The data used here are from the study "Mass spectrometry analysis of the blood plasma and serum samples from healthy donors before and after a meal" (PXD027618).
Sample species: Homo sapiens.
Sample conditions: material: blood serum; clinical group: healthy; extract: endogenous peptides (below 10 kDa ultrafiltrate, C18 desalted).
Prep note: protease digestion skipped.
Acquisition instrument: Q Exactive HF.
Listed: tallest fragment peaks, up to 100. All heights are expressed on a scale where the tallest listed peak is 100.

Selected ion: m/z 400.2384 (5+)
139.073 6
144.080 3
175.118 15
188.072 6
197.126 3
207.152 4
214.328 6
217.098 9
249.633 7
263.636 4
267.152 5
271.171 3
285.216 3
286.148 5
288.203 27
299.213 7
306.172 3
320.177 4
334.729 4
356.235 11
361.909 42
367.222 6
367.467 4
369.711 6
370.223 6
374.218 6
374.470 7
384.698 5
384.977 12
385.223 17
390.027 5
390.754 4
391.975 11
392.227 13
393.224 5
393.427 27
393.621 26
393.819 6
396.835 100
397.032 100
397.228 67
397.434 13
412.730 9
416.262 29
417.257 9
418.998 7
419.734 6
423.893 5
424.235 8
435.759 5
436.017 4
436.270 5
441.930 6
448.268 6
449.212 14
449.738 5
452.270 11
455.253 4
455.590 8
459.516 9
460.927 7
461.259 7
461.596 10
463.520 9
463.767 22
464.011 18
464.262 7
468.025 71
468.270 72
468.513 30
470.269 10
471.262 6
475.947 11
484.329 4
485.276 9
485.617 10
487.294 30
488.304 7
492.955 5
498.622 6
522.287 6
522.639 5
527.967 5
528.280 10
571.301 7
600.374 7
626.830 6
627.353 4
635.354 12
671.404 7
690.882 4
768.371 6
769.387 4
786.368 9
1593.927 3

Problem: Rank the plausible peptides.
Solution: KERELEEARKKLAQIR
Reliability: very strong

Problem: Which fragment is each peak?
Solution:
175.118	y1
263.636	b4-NH3²⁺
271.171	y2-NH3
288.203	y2
320.177	b5-NH3²⁺
356.235	y6-NH3²⁺
361.909	y9³⁺
384.698	b6-NH3²⁺
396.835	parent-NH3⁵⁺
397.032	parent-NH3⁵⁺ isotope
416.262	y3
449.212	b7-NH3²⁺
470.269	y4-NH3
487.294	y4
527.967	b13³⁺
528.280	int. EREL
571.301	b9²⁺
600.374	y5
626.830	b10-NH3²⁺
635.354	b10²⁺
671.404	y11²⁺
690.882	b11-NH3²⁺